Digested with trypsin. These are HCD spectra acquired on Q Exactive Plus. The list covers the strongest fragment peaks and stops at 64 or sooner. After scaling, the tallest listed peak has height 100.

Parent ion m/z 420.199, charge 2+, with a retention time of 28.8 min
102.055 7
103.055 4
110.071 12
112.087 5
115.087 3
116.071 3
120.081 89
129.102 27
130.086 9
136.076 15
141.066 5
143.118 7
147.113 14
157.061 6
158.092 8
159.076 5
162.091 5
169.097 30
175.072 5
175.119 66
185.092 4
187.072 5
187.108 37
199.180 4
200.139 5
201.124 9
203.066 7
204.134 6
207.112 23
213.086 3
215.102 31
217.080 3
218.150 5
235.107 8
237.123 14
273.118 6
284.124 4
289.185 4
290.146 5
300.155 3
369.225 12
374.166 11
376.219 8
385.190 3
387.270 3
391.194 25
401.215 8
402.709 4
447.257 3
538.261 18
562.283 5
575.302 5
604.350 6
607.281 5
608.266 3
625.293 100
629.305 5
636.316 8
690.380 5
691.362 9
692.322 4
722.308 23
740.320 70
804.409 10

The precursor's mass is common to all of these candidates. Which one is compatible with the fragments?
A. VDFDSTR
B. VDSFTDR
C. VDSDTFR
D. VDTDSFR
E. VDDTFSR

B
Matched b and y ions per candidate: 4 for A, 7 for B, 5 for C, 4 for D and 4 for E.

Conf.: 0.99
Peak annotations: y5+ at 625.293, imm(F) at 120.081, y6+ at 740.320, y1+ at 175.119, a2+ at 187.108, b2+ at 215.102, y3+ at 391.194, y6-H2O+ at 722.308, int(SF-CO) at 207.112, y4+ at 538.261, y3-NH3+ at 374.166, int(SF) at 235.107, y1-NH3+ at 158.092, int(DS) at 203.066, y2-NH3+ at 273.118, imm(R-NH3) at 112.087, y5-H2O+ at 607.281, y2+ at 290.146, int(DS-CO) at 175.072, b3-H2O+ at 284.124, int(TD) at 217.080, y5-NH3+ at 608.266